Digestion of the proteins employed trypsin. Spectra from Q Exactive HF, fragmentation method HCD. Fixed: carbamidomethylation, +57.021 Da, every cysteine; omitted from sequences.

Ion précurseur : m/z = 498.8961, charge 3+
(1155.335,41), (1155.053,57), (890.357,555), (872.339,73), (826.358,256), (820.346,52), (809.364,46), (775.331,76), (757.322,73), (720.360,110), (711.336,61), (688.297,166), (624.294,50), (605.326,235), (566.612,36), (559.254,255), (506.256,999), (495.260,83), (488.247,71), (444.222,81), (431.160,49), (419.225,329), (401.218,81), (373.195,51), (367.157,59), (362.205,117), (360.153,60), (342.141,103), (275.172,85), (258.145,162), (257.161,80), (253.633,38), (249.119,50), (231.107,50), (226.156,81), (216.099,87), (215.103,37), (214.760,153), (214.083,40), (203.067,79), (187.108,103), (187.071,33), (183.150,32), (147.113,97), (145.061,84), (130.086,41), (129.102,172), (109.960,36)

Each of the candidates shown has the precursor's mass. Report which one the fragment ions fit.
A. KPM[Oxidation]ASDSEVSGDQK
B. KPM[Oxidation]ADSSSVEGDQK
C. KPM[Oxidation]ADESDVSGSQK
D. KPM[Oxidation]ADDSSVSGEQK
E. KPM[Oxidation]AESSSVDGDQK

Answer: C
Matched b and y ion counts: 6 for A, 8 for B, 14 for C, 6 for D and 5 for E.

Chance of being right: 99%
Marked peaks: y1 +K = 147.113, y2 +Q = 275.172, y3 +S = 362.205, y4 +G = 419.225, y5 +S = 506.256, y5++ = 253.633, y6 +V = 605.326, y7 +D = 720.360, b2 +KP = 226.156, b3 +M[Oxidation] = 373.195, b5 +AD = 559.254, b6 +E = 688.297, b7 +S = 775.331, b8 +D = 890.357, y1-H2O = 129.102, y1-NH3 = 130.086, y2-H2O = 257.161, y2-NH3 = 258.145, y4-H2O = 401.218, y5-H2O = 488.247, b5-CH4SO = 495.260, b7-CH4SO = 711.336, b7-H2O = 757.322, b8-CH4SO = 826.358, b8-H2O = 872.339, int. SG = 145.061, int. AD = 187.071, int. VS = 187.108, int. SD = 203.067, int. DV = 215.103, int. SQ = 216.099, int. SGSQ = 360.153, int. PM[Oxidation]AD = 431.160